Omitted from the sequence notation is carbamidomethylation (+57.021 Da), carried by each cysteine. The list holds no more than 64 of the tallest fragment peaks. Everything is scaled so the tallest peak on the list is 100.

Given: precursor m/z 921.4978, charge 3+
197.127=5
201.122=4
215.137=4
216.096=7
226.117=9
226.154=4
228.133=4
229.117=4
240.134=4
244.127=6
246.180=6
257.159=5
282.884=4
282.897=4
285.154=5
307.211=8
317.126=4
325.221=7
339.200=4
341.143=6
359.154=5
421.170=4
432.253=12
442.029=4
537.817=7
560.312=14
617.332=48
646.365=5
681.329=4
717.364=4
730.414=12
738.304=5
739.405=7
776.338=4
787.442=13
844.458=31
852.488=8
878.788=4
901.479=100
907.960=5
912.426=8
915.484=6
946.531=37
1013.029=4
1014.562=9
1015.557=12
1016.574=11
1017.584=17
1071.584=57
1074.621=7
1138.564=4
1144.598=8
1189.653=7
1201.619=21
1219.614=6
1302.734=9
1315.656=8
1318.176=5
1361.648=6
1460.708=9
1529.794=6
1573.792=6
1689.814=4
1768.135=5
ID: KPVSAQQLYECGVLDKPTFNQLVK - 90%
Modified residues: only the fixed ones
Molecular formula: C124H200N32O37S
Share of listed intensity explained: 26%
Bonds covered: 14 of 23
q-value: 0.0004
Organism: Sparus aurata
Measured neutral mass: 2761.472 Da
Matched peaks: 226.154 = b2, 246.180 = y2, 307.211 = b3-H2O, 317.126 = internal CGV, 325.221 = b3, 537.817 = y9²⁺, 681.329 = b12²⁺, 739.405 = b7, 852.488 = b8, 878.788 = y23³⁺, 915.484 = prec-H2O³⁺, 946.531 = y8, 1015.557 = b9, 1074.621 = y9, 1138.564 = b20²⁺, 1144.598 = b10, 1189.653 = y10, 1219.614 = y21²⁺, 1302.734 = y11, 1361.648 = b12, 1460.708 = b13, 1573.792 = b14

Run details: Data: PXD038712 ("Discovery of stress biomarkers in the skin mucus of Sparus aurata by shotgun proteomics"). Taxonomy: Sparus aurata. Conditions of this sample: material: skin mucus; treatment: hypoxia. Proteolysis was carried out with trypsin. The data come from Q Exactive.